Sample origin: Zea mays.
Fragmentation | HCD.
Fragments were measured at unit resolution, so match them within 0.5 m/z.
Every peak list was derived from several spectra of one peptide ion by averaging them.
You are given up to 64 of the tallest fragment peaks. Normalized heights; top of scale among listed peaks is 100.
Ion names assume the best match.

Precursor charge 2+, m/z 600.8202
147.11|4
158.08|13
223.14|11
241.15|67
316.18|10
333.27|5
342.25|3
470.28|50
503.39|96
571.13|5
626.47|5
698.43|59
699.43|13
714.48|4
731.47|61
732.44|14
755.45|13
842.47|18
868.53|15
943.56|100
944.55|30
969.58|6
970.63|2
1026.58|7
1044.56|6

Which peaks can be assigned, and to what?
333.27 y3+
503.39 y5+
731.47 y7+
943.56 y9+
470.28 b4+
698.43 b6+
755.45 b7+
868.53 b8+
969.58 b9+
1026.58 b10+
158.08 y1-NH3+
316.18 y3-NH3+
714.48 y7-NH3+
241.15 b2-NH3+
699.43 b6+ isotope
732.44 y7+ isotope
944.55 y9+ isotope
970.63 b9+ isotope

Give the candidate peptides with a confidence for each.
TRPDIDGLTGR (99%)

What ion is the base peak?
m/z 943.56, ion y9+, the last 9 residues (PDIDGLTGR), charge 1+.

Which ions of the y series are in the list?
y3, y5, y7 and y9.

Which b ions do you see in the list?
b4, b6, b7, b8, b9 and b10.